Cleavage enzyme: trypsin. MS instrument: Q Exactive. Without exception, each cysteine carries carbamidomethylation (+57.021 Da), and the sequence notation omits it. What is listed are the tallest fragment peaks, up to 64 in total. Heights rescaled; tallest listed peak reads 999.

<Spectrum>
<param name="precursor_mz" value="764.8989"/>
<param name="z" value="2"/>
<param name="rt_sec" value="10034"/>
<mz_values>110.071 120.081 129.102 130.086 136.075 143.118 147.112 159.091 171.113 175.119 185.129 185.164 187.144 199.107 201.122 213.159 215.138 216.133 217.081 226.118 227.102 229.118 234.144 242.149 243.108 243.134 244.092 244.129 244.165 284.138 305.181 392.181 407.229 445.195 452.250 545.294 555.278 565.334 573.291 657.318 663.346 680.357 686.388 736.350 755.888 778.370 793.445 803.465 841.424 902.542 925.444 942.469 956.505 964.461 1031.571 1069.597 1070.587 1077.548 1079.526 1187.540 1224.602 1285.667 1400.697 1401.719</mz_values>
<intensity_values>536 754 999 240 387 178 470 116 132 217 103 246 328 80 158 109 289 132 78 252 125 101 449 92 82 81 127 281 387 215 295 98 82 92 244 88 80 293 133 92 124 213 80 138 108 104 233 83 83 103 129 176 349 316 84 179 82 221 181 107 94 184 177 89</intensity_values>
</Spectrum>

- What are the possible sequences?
  KDSELYLDLFASK
Match confidence: 99%

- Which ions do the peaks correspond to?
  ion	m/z
imm. F	120.08
y1-H2O	129.10
y1-NH3	130.09
imm. Y	136.08
y1	147.11
internal LD-CO	201.12
internal EL-CO	215.14
a2	216.13
internal SE	217.08
b2-H2O	226.12
b2-NH3	227.10
internal LD	229.12
y2	234.14
internal EL	243.13
b2	244.13
y3	305.18
internal YLD	392.18
internal DSEL	445.20
y4	452.25
a5	545.29
b5-H2O	555.28
y5	565.33
b5	573.29
y6	680.36
b6	736.35
p-H2O++	755.89
y7	793.45
y8	956.51
b8	964.46
y9	1069.60
b9	1077.55
b10	1224.60
y11	1285.67
y12	1400.70

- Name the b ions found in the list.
  b2, b5, b6, b8, b9 and b10.

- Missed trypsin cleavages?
  The count is 1, after K1.